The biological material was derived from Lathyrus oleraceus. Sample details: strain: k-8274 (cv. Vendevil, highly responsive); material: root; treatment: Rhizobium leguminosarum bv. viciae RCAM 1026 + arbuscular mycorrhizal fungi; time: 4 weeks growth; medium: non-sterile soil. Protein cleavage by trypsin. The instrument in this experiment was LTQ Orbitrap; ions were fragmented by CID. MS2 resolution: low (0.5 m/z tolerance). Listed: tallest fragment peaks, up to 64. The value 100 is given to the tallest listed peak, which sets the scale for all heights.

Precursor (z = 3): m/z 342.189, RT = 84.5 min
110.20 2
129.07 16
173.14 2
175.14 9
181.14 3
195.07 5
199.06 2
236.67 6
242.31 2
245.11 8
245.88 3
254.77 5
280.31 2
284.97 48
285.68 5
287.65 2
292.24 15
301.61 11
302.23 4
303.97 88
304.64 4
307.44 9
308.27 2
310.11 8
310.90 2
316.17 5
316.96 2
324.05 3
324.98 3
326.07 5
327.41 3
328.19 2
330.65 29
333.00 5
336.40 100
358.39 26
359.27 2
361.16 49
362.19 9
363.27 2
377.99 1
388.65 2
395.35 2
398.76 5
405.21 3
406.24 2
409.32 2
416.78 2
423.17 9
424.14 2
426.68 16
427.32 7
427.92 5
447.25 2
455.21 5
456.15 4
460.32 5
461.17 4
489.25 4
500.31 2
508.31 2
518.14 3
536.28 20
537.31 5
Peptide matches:
1) DGHLLKGER [99%]
Modifications: none | Calculated monoisotopic mass: 1023.5461 Da | Bonds covered: 7 of 8 | Observed mass: 1023.545 Da | Peptide ends: one end was not made by the enzyme | Order not shown by the fragments: G7-E8
Interpreted peaks: 336.40 = precursor-H2O+++, 303.97 = y8+++ or y2, 361.16 = y3, 284.97 = y7+++, 358.39 = y6++, 536.28 = b5, 426.68 = y7++, 301.61 = y5++, 423.17 = b4, 175.14 = y1, 362.19 = y3 isotope, 310.11 = b3, 245.11 = y4++, 537.31 = b5 isotope, 455.21 = y8++, 489.25 = y4, 405.21 = b4-H2O, 424.14 = b4 isotope